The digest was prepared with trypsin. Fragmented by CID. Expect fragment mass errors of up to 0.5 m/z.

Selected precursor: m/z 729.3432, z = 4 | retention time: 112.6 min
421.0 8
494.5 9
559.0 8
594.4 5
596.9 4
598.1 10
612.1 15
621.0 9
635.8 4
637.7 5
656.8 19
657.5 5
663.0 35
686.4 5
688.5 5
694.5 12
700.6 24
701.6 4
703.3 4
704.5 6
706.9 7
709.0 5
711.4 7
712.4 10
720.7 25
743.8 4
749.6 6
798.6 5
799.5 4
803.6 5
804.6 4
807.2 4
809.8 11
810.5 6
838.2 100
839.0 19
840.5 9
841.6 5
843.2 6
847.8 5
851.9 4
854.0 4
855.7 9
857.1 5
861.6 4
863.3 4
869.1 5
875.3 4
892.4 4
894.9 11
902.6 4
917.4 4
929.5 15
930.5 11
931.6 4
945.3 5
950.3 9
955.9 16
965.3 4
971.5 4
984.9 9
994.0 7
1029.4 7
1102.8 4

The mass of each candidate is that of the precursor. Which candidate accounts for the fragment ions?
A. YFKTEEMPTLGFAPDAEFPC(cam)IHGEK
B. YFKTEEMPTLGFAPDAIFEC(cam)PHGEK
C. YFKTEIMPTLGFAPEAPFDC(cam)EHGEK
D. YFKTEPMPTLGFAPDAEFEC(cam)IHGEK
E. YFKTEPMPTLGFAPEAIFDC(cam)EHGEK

A: YFKTEEMPTLGFAPDAEFPC(cam)IHGEK. Matched b and y ion counts: 21 for A, 17 for B, 10 for C, 7 for D and 7 for E.

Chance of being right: 0.99
Peak assignments:
838.2 → y_15++
663.0 → y_18+++
700.6 → y_12++ or y_19-H2O+++
955.9 → b_17-NH3++ or b_17-H2O++
929.5 → b_7
809.8 → y_14++
930.5 → b_7 iso1
840.5 → y_7
621.0 → b_10++
494.5 → y_8++
841.6 → y_7 iso1